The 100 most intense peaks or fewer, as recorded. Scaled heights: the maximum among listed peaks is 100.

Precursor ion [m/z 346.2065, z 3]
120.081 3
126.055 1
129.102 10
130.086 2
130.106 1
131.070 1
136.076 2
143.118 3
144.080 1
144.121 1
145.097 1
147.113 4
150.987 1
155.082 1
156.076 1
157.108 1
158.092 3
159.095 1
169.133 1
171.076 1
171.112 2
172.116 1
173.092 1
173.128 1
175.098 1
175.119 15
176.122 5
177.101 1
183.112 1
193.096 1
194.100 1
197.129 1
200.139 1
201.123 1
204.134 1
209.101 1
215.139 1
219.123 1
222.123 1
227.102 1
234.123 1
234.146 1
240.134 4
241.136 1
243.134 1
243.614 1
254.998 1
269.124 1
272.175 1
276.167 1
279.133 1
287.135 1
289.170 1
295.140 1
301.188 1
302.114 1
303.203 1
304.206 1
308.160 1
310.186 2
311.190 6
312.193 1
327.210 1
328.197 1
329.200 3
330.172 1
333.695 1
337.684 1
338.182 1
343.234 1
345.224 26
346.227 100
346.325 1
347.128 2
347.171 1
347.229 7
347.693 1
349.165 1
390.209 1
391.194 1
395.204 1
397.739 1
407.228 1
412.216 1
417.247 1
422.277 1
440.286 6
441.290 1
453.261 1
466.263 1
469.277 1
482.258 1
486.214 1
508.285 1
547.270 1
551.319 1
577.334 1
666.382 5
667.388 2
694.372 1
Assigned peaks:
y1: 147.113
y3: 343.234
y4: 440.286
y6: 666.382
y6(2+): 333.695
y7(2+): 397.739
b2: 243.134
b6: 694.372
y1-H2O: 129.102
y1-NH3: 130.086
y4-H2O: 422.277
y5-H2O: 551.319
y8-H2O(2+): 453.261
a2: 215.139
y1-H2O M+1: 130.106
y4 M+1: 441.290
y6 M+1: 667.388
Top hit: IEKPEPPVK (0.99)
Modifications: none
Formula: C48H81N11O14
Calculated mass: 1035.5964 Da
Precursor mass error: +1.2 ppm
Matched intensity: 13%
Measured neutral mass: 1035.598 Da

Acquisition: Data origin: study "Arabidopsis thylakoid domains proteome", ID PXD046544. Organism: Arabidopsis thaliana. Recorded for this sample: strain: Col-0; genotype: wild type; material: thylakoid stroma lamellae fraction. For digestion, trypsin was used. Precursors were fragmented using HCD; instrument: Q Exactive.